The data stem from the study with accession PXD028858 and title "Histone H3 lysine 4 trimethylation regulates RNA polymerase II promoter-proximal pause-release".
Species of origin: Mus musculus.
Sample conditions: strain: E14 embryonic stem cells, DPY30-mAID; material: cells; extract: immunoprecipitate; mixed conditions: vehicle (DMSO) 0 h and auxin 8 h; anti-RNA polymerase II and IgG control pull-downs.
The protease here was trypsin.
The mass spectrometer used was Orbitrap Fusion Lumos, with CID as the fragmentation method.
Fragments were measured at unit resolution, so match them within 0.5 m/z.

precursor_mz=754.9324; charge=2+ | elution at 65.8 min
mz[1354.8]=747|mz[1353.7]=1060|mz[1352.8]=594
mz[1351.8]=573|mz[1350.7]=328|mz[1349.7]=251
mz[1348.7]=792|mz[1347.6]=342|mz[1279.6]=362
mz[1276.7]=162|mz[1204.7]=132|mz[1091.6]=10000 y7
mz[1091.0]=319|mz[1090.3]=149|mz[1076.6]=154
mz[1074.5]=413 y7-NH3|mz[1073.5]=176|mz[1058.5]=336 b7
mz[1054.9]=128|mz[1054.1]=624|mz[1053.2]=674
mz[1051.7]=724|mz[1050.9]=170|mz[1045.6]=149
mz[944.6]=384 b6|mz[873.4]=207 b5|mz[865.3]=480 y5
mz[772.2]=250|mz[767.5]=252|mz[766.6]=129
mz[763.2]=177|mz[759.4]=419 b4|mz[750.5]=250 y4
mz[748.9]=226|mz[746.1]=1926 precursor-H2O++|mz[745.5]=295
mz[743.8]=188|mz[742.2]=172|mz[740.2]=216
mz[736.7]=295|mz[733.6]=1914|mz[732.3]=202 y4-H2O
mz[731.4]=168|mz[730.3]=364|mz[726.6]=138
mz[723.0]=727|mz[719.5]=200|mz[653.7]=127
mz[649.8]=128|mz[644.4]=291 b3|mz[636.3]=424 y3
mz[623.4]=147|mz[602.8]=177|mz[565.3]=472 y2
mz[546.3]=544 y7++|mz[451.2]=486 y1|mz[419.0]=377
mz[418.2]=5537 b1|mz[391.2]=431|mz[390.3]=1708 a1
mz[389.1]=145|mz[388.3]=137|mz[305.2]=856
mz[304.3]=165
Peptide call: (+304.21)-IPEDNANK(+304.21), 0.99
Modified residues: a TMTpro tag on the N-terminus and a TMTpro tag on K8; Elemental formula: C53[13C]14H111N13[15N]4O21; Monoisotopic mass: 1507.8492 Da; Precursor mass error: +0.7 ppm; Cleavages seen: 6 of 7; Precursor neutral mass: 1507.850 Da